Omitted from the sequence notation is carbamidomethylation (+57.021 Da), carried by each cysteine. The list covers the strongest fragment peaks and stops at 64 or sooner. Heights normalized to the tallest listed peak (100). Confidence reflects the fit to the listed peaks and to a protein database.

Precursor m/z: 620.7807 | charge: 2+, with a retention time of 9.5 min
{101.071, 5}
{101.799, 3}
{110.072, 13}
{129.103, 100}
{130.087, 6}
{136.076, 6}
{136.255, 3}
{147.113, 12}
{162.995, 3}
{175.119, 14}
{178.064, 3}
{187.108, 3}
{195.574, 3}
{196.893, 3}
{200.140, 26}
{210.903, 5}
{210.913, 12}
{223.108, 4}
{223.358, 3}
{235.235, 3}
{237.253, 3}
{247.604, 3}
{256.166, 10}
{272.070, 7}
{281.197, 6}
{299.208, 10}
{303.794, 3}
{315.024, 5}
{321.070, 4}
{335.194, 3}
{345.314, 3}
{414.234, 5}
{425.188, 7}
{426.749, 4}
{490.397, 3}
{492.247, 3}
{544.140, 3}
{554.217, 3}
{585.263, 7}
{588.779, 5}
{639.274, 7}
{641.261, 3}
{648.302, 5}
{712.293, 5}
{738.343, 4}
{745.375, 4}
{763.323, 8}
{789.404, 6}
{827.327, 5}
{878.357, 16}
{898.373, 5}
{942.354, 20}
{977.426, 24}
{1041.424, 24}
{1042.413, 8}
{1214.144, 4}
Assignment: AKVDDASEMM[+15.9949]K, probability 0.50; else AKVDDASEM[+15.9949]MK, probability 0.45
The site of the modification is ambiguous.
Neutral mass: 1239.547 Da
Ions assigned (top candidate):
147.113,y1+ +K
425.188,y3+ +MM[+15.9949]
641.261,y5+ +SE
712.293,y6+ +A
827.327,y7+ +D
942.354,y8+ +D
1041.424,y9+ +V
585.263,y10++ +K
200.140,b2+ +AK
299.208,b3+ +V
414.234,b4+ +D
129.103,y1-H2O+
130.087,y1-NH3+
648.302,y6-CH4SO+
763.323,y7-CH4SO+
878.357,y8-CH4SO+
977.426,y9-CH4SO+
281.197,b3-H2O+
588.779,p-CH4SO++

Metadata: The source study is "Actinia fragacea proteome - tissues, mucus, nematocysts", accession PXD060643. The sample under study is from Actinia fragacea. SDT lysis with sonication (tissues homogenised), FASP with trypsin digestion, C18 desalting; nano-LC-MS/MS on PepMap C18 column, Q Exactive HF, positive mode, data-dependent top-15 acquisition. The sample: extract: SDT buffer protein extract, trypsin digest. Peptides were generated by digestion with trypsin. Spectra from Q Exactive HF, fragmentation method HCD.